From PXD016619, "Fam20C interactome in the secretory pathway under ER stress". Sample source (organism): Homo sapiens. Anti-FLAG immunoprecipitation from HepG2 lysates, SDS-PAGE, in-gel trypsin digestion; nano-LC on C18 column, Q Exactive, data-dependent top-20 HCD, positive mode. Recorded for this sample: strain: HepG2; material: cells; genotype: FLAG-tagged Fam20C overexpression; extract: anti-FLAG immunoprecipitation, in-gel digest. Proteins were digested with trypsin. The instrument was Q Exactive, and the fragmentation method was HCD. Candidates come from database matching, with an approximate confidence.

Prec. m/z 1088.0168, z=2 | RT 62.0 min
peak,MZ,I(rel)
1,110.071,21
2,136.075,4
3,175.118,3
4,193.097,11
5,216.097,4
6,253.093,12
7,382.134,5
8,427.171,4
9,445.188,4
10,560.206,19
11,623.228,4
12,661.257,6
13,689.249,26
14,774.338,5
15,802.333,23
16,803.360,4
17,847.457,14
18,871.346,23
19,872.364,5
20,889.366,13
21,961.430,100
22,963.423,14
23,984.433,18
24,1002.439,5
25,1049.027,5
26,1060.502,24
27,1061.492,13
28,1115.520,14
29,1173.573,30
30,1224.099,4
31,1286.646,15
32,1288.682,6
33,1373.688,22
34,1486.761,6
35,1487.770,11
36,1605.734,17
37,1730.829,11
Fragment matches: 175.118 [y1] | 623.228 [y4] | 961.430 [y7] | 1060.502 [y8] | 1173.573 [y9] | 1286.646 [y10] | 1373.688 [y11] | 1486.761 [y12] | 1730.829 [y14] | 445.188 [b3] | 560.206 [b4] | 689.249 [b5] | 802.333 [b6] | 889.366 [b7] | 1002.439 [b8] | 1115.520 [b9] | 427.171 [b3-H2O] | 871.346 [b7-H2O] | 984.433 [b8-H2O] | 193.097 [a1] | 661.257 [a5] | 774.338 [a6] | 253.093 [int HD] | 382.134 [int HDE] | 110.071 [H immonium] | 136.075 [Y immonium]
Top candidate: (+57.02)-YSHDELSILVPLQQC(+57.02)C(+57.02)R, 65%; YSH(+57.02)DELSILVPLQQC(+57.02)C(+57.02)R, 10%; another sequence or form, 25%
The doubt is over which residue is modified.
Neutral mass: 2174.019 Da